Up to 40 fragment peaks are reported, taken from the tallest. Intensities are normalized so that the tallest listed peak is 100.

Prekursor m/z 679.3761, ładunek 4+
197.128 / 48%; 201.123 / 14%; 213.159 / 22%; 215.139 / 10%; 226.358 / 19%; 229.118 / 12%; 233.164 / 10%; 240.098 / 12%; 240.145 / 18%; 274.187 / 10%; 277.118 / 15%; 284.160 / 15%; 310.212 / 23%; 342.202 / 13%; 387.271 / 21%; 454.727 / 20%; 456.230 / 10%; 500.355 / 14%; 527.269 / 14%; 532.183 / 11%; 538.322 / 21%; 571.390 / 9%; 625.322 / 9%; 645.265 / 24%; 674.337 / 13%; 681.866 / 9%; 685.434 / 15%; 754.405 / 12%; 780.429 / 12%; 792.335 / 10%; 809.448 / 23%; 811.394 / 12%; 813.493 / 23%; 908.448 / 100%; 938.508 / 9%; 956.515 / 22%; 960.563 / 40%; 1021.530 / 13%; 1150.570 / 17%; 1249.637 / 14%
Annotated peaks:
  456.230 y4
  527.269 y5
  674.337 y6
  811.394 y7
  908.448 y8
  454.727 y8^2+
  1021.530 y9
  1150.570 y10
  1249.637 y11
  625.322 y11^2+
  681.866 y12^2+
  809.448 b9
  956.515 b10
  938.508 b10-H2O
  284.160 internal SPV
  310.212 internal PVI
  342.202 internal IVE
  538.322 internal PVIVE
Likeliest peptide: IALGPTGAQFLSPVIVEIPHFASHGR
Posterior probability: 90%
Molecular formula: C126H196N34O33; Calculated mass: 2713.4704 Da; Mass error: +1.8 ppm; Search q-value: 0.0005; Protein: Ankyrin-1 (ANK1, P16157); Position in protein: 976-1001; Taxon: Homo sapiens; Neutral mass: 2713.475 Da; Peptide ends: one end was not made by the enzyme

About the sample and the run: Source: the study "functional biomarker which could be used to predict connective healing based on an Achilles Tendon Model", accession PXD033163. This sample is of Homo sapiens origin. Sample details: material: Achilles tendon biopsy; clinical group: acute Achilles tendon rupture; method: C18 nanoLC, Q Exactive HF, data-dependent HCD. Protease: trypsin. Fragment ions were generated by HCD.